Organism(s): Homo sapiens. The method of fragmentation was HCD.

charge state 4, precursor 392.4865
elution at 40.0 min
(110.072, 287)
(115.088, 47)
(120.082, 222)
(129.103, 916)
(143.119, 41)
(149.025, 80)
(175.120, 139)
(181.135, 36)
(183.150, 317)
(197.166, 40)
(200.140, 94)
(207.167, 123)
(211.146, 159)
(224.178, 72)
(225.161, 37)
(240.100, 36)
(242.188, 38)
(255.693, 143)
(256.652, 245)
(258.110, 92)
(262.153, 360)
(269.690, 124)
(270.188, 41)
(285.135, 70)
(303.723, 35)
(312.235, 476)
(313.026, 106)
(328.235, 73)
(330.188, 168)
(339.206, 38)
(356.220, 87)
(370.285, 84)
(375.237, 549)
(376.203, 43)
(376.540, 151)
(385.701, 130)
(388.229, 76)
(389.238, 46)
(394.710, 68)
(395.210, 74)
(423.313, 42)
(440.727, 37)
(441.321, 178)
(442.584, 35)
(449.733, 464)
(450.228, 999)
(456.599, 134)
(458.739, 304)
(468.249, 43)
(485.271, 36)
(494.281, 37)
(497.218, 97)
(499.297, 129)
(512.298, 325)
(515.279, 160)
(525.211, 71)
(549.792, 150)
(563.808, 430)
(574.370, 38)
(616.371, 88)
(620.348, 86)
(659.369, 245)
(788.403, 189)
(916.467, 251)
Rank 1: AKKLPIQEFHLSR
Confidence in the match: 99%
Modified residues: none | Chemical formula: C72H119N21O18 | Calculated mass: 1565.9042 Da | Error: +8.1 ppm | Source protein: Flap endonuclease 1 (FEN1, P39748)
Annotated peaks: imm H (110.072) | imm F (120.082) | y1 (175.120) | int. LP-CO (183.150) | b2 (200.140) | int. LP (211.146) | int. QE-H2O (240.100) | int. KL (242.188) | y4²⁺ (256.652) | int. QE (258.110) | y2 (262.153) | b5²⁺ (269.690) | int. FH (285.135) | b3 (328.235) | y5²⁺ (330.188) | int. PIQ (339.206) | int. KKL (370.285) | y3 (375.237) | y9³⁺ (376.203) | y6-H2O²⁺ (385.701) | parent-NH3⁴⁺ (388.229) | y6²⁺ (394.710) | b4-H2O (423.313) | b4 (441.321) | y7-H2O²⁺ (449.733) | y7-NH3²⁺ (450.228) | y11³⁺ (456.599) | y7²⁺ (458.739) | int. PIQE (468.249) | y4-H2O (494.281) | y12³⁺ (499.297) | y4 (512.298) | y8²⁺ (515.279) | y9²⁺ (563.808) | y10²⁺ (620.348) | y5 (659.369) | y6 (788.403) | y7 (916.467)